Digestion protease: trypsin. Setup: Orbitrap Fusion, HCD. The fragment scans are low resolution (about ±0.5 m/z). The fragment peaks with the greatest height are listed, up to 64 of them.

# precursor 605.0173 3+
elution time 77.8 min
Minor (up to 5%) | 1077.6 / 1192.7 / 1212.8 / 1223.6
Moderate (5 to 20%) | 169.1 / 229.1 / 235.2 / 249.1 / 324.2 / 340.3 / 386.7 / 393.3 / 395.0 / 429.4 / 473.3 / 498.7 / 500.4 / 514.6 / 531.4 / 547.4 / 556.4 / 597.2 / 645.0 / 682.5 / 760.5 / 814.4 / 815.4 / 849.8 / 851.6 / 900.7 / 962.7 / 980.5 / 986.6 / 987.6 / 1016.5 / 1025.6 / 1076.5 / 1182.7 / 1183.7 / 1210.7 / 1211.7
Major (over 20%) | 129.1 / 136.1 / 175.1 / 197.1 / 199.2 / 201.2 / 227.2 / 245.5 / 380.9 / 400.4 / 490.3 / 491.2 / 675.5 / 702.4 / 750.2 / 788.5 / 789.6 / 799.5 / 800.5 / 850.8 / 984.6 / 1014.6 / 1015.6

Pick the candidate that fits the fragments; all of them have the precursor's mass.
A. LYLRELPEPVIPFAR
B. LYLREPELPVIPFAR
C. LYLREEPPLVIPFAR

A = LYLRELPEPVIPFAR. Matching b and y ions: 16 for A, 14 for B and 11 for C.

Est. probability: 0.99
Matched peaks: 490.3 -> y4 | 1014.6 -> b8 | 799.5 -> y7 | 788.5 -> b6 | 1015.6 -> b8 isotope | 800.5 -> y7 isotope | 175.1 -> y1 | 136.1 -> immonium Y | 197.1 -> y3^2 | 491.2 -> y4 isotope | 702.4 -> y6 | 400.4 -> y7^2 | 850.8 -> y14^2 | 789.6 -> b6 isotope | 675.5 -> b5 | 249.1 -> a2 | 229.1 -> y2-NH3 | 1210.7 -> b10 | 556.4 -> b9^2 | 1211.7 -> b10 isotope | 395.0 -> b6^2 | 393.3 -> y3 | 547.4 -> b9-H2O^2 | 1182.7 -> a10 | 1025.6 -> y9 | 1192.7 -> b10-H2O